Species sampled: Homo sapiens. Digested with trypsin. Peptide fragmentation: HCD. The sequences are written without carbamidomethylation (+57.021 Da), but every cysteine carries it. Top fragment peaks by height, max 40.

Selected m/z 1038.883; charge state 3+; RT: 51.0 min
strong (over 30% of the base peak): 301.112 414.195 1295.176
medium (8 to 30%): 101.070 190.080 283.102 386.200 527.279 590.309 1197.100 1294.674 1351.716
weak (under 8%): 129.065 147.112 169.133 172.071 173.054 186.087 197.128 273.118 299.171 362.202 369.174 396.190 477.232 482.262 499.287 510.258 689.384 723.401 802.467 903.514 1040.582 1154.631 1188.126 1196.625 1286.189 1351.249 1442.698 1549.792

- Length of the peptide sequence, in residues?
  The peptide is 29 residues long.

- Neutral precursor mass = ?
  The calculation (m/z − 1.00728) × 3 returns 3113.627 Da.

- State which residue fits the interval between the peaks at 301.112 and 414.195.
  They sit 113.083 apart, and that matches leucine or isoleucine (L/I) (residue mass 113.084).

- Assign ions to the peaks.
  147.112 y_1, 362.202 y_3, 477.232 y_4, 590.309 y_5, 689.384 y_6, 802.467 y_7, 903.514 y_8, 1040.582 y_9, 1154.631 y_10, 1442.698 y_13, 1196.625 y_22++, 1294.674 y_24++, 1351.249 y_25++, 173.054 b_2, 301.112 b_3, 414.195 b_4, 527.279 b_5, 723.401 b_7, 1188.126 y_22-NH3++, 1286.189 y_24-NH3++, 283.102 b_3-H2O, 396.190 b_4-H2O, 510.258 b_5-NH3, 273.118 a_3, 386.200 a_4, 499.287 a_5, 129.065 int. GA, 169.133 int. PV-CO, 186.087 int. GQ, 197.128 int. PV, 299.171 int. GQI, 101.070 imm(Q), 1295.176 y_24++ 13C

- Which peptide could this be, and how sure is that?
  1. DGQILPVPNVVVRDVACGANHTLVLDSQK (99%)

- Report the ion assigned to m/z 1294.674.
  What appears at m/z 1294.674 is y_24++, namely the last 24 residues (PVPNVVVRDVACGANHTLVLDSQK), charge 2+.

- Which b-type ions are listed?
  b2, b3, b4, b5 and b7.

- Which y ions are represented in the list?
  y1, y3, y4, y5, y6, y7, y8, y9, y10, y13, y22, y24 and y25.